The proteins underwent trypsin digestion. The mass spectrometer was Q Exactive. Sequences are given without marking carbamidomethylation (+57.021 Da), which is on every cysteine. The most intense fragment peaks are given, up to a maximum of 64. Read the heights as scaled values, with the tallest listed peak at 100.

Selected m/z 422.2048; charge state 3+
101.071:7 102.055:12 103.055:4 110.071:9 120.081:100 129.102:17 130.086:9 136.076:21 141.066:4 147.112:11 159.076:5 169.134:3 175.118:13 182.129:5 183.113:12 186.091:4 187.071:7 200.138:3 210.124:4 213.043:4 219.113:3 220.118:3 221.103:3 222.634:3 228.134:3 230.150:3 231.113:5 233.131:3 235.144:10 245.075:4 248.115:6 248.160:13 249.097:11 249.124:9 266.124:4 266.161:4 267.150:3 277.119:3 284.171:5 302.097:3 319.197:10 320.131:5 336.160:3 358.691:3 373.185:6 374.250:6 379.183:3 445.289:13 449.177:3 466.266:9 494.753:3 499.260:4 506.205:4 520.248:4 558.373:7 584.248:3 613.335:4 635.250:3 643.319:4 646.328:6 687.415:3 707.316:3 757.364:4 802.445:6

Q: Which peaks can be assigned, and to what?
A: [(147.112, "y1"), (248.160, "y2"), (319.197, "y3"), (466.266, "y4"), (613.335, "y5"), (266.124, "b2"), (129.102, "y1-H2O"), (130.086, "y1-NH3"), (230.150, "y2-H2O"), (248.115, "b2-H2O"), (249.097, "b2-NH3"), (320.131, "b3-NH3"), (449.177, "b4-NH3"), (101.071, "a1"), (159.076, "int. EG-CO"), (187.071, "int. EG"), (219.113, "int. FA"), (249.124, "int. EF-CO"), (277.119, "int. EF"), (102.055, "imm. E"), (110.071, "imm. H"), (120.081, "imm. F")]

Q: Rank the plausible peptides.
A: QHAEGEFFATK 0.99

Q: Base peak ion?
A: It is imm. F at m/z 120.081: the immonium ion of phenylalanine.

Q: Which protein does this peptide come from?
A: Eukaryotic translation initiation factor 3 subunit B (DPMN_035275, A0A9D4M701), residues 661 to 671.